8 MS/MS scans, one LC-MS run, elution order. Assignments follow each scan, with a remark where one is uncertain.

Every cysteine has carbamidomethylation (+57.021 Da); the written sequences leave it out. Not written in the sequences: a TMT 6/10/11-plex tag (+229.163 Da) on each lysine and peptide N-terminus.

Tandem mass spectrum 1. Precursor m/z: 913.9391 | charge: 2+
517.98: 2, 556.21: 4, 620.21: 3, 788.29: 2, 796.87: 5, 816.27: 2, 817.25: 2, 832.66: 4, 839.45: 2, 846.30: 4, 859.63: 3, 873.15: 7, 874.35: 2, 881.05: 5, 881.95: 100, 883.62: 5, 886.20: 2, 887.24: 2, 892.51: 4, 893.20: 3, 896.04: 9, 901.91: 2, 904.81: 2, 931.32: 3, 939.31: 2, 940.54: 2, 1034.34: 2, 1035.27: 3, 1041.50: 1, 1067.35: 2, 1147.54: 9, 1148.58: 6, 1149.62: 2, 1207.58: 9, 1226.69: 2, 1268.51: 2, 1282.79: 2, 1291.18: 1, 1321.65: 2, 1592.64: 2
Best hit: QM(+15.99)DFELLCQNGAR
Conf.: fairly high, 90%
Share of listed intensity explained: 11%
Marked peaks: y10 = 1207.58 | b5 = 896.04 | b3 = 620.21 | y8 = 931.32 | precursor-H2O++ = 904.81

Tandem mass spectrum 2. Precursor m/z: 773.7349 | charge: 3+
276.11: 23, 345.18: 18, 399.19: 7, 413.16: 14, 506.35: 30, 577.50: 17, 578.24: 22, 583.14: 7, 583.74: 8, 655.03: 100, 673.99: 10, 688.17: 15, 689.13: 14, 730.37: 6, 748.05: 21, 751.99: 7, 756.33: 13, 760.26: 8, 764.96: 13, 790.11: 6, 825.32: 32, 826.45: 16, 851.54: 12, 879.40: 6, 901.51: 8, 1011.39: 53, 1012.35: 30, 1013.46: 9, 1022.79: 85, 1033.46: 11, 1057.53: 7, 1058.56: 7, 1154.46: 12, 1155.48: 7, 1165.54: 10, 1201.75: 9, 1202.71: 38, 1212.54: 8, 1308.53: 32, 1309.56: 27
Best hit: IETDHWPGPPSLAAVGADTR
Conf.: fairly high, 90%
Share of listed intensity explained: 75%
Marked peaks: y14++ = 655.03 | b18++ = 1022.79 | b6 = 1011.39 | y14 = 1308.53 | b5 = 825.32 | b6++ = 506.35 | b6 13C = 1012.35 | y14 13C = 1309.56 | y2 = 276.11 | y12++ = 578.24 | y15++ = 748.05 | y7++ = 345.18 | b5 13C = 826.45 | b4 = 688.17 | b5++ = 413.16 | y12 = 1154.46 | b14++ = 851.54 | b8 = 1165.54 | b8++ = 583.74 | y8 = 760.26 | y12 13C = 1155.48 | y11 = 1057.53

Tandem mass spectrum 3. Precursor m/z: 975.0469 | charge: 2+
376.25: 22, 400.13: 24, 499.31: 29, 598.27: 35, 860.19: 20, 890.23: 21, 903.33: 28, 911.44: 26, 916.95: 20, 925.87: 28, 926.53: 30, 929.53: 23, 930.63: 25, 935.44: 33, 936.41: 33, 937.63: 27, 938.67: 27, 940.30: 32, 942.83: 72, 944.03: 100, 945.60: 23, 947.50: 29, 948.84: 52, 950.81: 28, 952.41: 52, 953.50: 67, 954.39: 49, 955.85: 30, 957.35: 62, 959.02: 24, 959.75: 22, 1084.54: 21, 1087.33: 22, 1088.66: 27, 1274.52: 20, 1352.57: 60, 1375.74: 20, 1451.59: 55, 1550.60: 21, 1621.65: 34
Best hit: VAVVTYNNEVITEIR
Conf.: fairly high, 90%
Share of listed intensity explained: 8%
Marked peaks: b4 = 598.27 | b3 = 499.31 | b2 or y3-NH3 = 400.13 | y9 = 1087.33

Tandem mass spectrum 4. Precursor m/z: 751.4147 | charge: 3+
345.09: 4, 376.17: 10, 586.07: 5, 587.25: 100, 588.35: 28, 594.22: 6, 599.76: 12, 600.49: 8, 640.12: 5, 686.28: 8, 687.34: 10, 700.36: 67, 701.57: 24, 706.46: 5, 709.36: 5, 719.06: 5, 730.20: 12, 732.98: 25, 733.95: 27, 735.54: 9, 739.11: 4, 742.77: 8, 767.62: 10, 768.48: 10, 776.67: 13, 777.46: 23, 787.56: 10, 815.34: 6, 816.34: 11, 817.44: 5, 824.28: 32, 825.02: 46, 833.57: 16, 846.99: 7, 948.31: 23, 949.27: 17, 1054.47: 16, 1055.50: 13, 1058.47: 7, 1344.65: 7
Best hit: EELVPQEPQWSLPNK
Conf.: fairly high, 90%
Share of listed intensity explained: 49%
Marked peaks: y3 = 587.25 | y4 or b4 = 700.36 | b12-H2O++ = 824.28 | y3 13C = 588.35 | b12++ = 833.57 | b7 = 1054.47 | b7 13C = 1055.50 | b11++ or y11++ = 776.67 | y8++ = 599.76 | y5 = 787.56 | y1 = 376.17 | b9++ = 640.12

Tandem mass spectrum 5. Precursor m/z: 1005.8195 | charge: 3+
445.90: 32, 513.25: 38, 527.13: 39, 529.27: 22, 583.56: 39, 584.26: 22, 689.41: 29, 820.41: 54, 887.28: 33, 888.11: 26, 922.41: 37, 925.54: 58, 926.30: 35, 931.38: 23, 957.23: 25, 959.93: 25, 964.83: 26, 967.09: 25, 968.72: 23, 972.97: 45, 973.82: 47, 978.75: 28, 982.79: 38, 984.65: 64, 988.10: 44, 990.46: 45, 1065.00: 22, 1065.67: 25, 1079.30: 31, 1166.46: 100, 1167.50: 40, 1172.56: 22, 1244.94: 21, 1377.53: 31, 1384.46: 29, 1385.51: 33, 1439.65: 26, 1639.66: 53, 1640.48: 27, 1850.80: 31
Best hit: CEM(+15.99)SHYIPLPASPDWVSGLTPEQR
Conf.: fairly high, 90%
Share of listed intensity explained: 43%
Marked peaks: b7 = 1166.46 | y17++ = 925.54 | y15++ = 820.41 | y15 = 1639.66 | b7 13C = 1167.50 | b6++ = 527.13 | b7++ = 583.56 | b14++ = 922.41 | y8 = 887.28 | b5++ = 445.90 | y12 = 1384.46 | y15 13C = 1640.48 | y4 = 529.27 | b16++ = 1065.00 | y10 = 1172.56

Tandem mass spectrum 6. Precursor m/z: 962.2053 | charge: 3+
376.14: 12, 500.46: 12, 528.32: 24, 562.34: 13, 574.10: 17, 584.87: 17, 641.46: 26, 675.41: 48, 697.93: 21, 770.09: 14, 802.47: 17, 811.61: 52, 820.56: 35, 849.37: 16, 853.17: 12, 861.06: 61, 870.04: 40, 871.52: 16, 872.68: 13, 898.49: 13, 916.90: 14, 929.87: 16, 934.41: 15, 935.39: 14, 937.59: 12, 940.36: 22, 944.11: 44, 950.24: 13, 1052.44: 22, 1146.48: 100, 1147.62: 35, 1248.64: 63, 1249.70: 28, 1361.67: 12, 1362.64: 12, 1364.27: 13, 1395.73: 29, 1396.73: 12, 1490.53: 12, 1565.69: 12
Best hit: EEIKPILLGSTVPLCSAQWER
Conf.: fairly high, 90%
Share of listed intensity explained: 48%
Marked peaks: y9 = 1146.48 | b12-H2O++ = 861.06 | b11-H2O++ = 811.61 | b12++ = 870.04 | y9 13C = 1147.62 | b11++ = 820.56 | b7++ = 641.46 | b5++ = 528.32 | b8++ = 697.93 | b6++ = 584.87 | y9++ = 574.10 | y14++ = 802.47 | b10++ = 770.09 | y13 = 1490.53

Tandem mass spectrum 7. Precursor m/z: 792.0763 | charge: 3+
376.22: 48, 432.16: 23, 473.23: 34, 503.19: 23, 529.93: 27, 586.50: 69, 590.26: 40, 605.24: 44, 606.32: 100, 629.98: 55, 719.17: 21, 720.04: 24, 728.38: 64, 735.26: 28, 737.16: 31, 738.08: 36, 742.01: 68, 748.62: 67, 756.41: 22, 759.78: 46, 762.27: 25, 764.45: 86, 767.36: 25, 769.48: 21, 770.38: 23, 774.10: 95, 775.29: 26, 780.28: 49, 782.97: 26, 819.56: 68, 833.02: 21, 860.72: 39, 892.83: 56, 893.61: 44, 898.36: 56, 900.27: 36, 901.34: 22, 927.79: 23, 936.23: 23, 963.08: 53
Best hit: TVTVWELISSEYFSAEQR
Conf.: fairly high, 90%
Share of listed intensity explained: 32%
Marked peaks: b12++ = 819.56 | b13++ = 892.83 | b9++ = 629.98 | b15-H2O++ = 963.08 | y13++ = 780.28 | y5 = 590.26 | y7 = 900.27 | b11++ = 738.08 | y6 = 737.16 | b14++ = 936.23 | y3 = 432.16 | y4 or a3 = 503.19 | y7 13C = 901.34 | y6-H2O = 719.17

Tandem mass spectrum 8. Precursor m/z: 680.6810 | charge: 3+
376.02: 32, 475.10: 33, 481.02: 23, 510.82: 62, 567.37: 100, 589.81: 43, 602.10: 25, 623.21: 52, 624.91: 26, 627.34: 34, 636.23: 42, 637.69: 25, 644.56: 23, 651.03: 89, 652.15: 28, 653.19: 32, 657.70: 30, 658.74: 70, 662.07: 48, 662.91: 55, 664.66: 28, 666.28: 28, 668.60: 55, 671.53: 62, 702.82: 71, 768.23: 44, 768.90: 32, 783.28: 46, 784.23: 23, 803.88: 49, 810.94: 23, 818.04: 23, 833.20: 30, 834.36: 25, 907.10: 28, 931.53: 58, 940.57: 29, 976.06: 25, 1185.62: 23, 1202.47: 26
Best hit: LASYVAWIDGVMADSAAA
Conf.: low, 60%
Marked peaks: b11++ = 702.82 | b16-H2O++ = 931.53 | b13++ = 803.88 | b12++ = 768.23 | y7 = 636.23 | b10++ = 653.19 | b16++ = 940.57 | b9++ = 624.91 | b17++ = 976.06 | b10-H2O++ = 644.56

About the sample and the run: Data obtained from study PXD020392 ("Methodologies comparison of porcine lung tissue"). Source organism: Sus scrofa domesticus. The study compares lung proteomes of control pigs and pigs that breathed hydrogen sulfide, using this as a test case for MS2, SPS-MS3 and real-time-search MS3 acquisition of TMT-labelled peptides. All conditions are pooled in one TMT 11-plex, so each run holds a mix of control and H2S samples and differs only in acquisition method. The sample: material: lung tissue; tmt mix: control and hydrogen sulfide inhalation lung samples; fraction: fraction 4. Enzyme: trypsin. The mass spectrometer used was Orbitrap Fusion Lumos, with CID as the fragmentation method. Fragment masses are of low resolution, good to about 0.5 m/z.